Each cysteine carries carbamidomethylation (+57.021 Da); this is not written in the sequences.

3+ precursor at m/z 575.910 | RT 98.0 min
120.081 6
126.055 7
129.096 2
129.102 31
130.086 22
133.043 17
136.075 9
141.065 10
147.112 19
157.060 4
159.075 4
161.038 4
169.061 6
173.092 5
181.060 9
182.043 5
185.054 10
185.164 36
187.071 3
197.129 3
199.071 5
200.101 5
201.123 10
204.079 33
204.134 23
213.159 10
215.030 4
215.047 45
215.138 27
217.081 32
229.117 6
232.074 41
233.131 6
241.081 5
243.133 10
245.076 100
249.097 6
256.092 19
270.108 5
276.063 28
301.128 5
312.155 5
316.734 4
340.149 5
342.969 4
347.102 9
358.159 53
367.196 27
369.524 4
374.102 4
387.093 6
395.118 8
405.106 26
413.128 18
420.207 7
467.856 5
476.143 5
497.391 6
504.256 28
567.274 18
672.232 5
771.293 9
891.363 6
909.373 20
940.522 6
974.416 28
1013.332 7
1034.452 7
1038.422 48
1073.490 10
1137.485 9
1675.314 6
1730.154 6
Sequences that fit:
#1 ACDELVEEM(ox)EHYGK	confident
Monoisotopic mass: 1724.7022 Da | Share of listed intensity explained: 45% | Backbone bonds with an ion: 10 of 13 | Protein match: Procollagen-lysine,2-oxoglutarate 5-dioxygenase 2 (PLOD2, O00469) | Location: 575-588 | Organism: Homo sapiens | Residues whose order the peaks leave open: A1-C2, E8-E10
Assignments: 129.102 [y1-18], 130.086 [y1-17], 133.043 [imm. C(cam)], 136.075 [imm. Y], 147.112 [y1], 204.079 [a2], 204.134 [y2], 232.074 [b2], 340.149 [internal-DEL-18], 347.102 [b3], 358.159 [internal-DEL], 367.196 [y3], 387.093 [internal-CDE-18], 405.106 [internal-CDE], 476.143 [b4], 504.256 [y4], 891.363 [y7-18], 909.373 [y7], 974.416 [y8-64], 1038.422 [y8], 1073.490 [y9-64], 1137.485 [y9]

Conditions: Taxon: Homo sapiens. Protease: trypsin. Ions fragmented via HCD.